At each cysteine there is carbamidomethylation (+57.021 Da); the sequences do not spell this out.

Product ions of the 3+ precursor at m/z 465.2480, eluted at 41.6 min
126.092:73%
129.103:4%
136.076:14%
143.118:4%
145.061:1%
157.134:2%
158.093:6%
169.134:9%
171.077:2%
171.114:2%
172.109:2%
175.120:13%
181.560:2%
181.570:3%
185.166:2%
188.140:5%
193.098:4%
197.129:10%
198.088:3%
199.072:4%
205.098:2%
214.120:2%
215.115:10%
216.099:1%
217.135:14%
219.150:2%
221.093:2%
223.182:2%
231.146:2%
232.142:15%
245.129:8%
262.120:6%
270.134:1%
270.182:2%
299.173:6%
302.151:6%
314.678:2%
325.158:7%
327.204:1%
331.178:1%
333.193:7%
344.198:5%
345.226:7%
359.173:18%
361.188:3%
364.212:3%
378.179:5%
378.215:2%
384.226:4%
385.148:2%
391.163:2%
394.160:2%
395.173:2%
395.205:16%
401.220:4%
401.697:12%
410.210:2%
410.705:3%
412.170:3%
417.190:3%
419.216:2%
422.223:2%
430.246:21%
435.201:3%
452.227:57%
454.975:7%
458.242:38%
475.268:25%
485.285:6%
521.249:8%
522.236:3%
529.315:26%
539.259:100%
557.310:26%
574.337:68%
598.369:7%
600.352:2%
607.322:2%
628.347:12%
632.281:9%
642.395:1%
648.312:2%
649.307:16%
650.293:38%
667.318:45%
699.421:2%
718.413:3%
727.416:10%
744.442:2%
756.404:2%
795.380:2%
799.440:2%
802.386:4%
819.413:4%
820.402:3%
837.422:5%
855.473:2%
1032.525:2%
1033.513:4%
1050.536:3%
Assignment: VPFGGVK[+42.0106]QSGYGR
Probability: 0.99
Also possible: none
Modifications: acetylation on K7; Molecular formula: C63H96N18O18; Calculated monoisotopic mass: 1392.7150 Da; Precursor error: +5.1 ppm; Explained intensity: 76%; Bonds covered: 11 of 12; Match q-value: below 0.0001; Taxon: Saccharomyces cerevisiae; Residues whose order the peaks leave open: V1-P2
Fragment annotation: 175.120 -> y1; 232.142 -> y2; 395.205 -> y3; 452.227 -> y4; 539.259 -> y5; 270.134 -> y5(2+); 667.318 -> y6; 837.422 -> y7; 419.216 -> y7(2+); 1050.536 -> y10; 197.129 -> b2; 344.198 -> b3; 401.220 -> b4; 458.242 -> b5; 557.310 -> b6; 727.416 -> b7; 364.212 -> b7(2+); 855.473 -> b8; 158.093 -> y1-NH3; 215.115 -> y2-NH3; 378.179 -> y3-NH3; 435.201 -> y4-NH3; 521.249 -> y5-H2O; 522.236 -> y5-NH3; 649.307 -> y6-H2O; 650.293 -> y6-NH3; 325.158 -> y6-H2O(2+); 819.413 -> y7-H2O; 820.402 -> y7-NH3; 410.210 -> y7-H2O(2+); 410.705 -> y7-NH3(2+); 1032.525 -> y10-H2O; 1033.513 -> y10-NH3; 169.134 -> a2; 430.246 -> a5; 529.315 -> a6; 699.421 -> a7; 145.061 -> SG internal; 193.098 -> GY-CO internal; 198.088 -> QS-H2O internal; 205.098 -> FG internal; 214.120 -> GGV internal; 216.099 -> QS internal; 217.135 -> PF-CO internal; 221.093 -> GY internal; 245.129 -> PF internal; 262.120 -> FGG internal; 270.182 -> VK[+42.0106] internal; 299.173 -> K[+42.0106]Q internal; 302.151 -> PFG internal; 327.204 -> GVK[+42.0106] internal; 359.173 -> PFGG internal; 361.188 -> FGGV internal; 384.226 -> GGVK[+42.0106] internal; 628.347 -> PFGGVK[+42.0106] internal; 126.092 -> immonium K(ac)-NH3; 136.076 -> immonium Y; 143.118 -> immonium K(ac)

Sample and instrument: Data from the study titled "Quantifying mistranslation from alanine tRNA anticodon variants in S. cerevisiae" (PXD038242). Biological source: Saccharomyces cerevisiae. Bead-beating lysis, reduction/alkylation, LysC digestion (or Sulfo-NHS acetylation plus trypsin for Lys variants), C18 stage-tip desalting; C18 nanoLC 95-min gradient, Orbitrap Eclipse data-dependent HCD MS/MS. Recorded for this sample: material: cells; medium: medium lacking leucine and uracil. The peptides result from digestion with trypsin. Fragmentation was carried out by HCD, with Orbitrap Eclipse as the instrument.